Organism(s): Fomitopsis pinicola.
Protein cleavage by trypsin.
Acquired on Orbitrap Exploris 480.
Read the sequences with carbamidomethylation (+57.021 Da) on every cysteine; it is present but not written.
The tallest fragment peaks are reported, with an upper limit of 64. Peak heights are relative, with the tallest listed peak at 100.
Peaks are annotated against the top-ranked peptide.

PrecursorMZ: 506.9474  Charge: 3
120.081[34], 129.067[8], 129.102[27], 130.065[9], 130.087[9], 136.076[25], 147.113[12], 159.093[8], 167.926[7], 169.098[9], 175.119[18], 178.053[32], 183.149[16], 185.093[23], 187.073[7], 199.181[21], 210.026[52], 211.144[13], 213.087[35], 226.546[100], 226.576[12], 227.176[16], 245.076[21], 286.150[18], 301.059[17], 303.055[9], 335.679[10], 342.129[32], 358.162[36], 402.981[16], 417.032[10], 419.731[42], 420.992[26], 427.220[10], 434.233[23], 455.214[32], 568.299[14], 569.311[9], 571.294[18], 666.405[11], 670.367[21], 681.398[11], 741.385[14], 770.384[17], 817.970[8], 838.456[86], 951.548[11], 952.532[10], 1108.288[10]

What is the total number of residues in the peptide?
Number of residues: 14.

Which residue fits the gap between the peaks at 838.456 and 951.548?
The step is 113.092; leucine or isoleucine (L/I) has residue mass 113.084 and matches it.

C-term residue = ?
It is arginine (R).

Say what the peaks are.
838.456 [y8], 419.731 [y8++], 358.162 [int(DEL)], 213.087 [b2], 342.129 [b3], 455.214 [b4], 185.093 [a2], 434.233 [y4], 670.367 [y6], 175.119 [y1], 286.150 [y5++], 571.294 [y5], 568.299 [b5], 951.548 [y9], 427.220 [a4], 335.679 [y6++]

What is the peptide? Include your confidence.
{"PDELIIPAVHGTTR": 0.99}

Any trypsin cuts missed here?
No missed cleavages.

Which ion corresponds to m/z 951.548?
The ion y9 gives the peak at m/z 951.548; it corresponds to the last 9 residues (IPAVHGTTR), charge 1+.

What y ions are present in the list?
y1, y4, y5, y6, y8 and y9.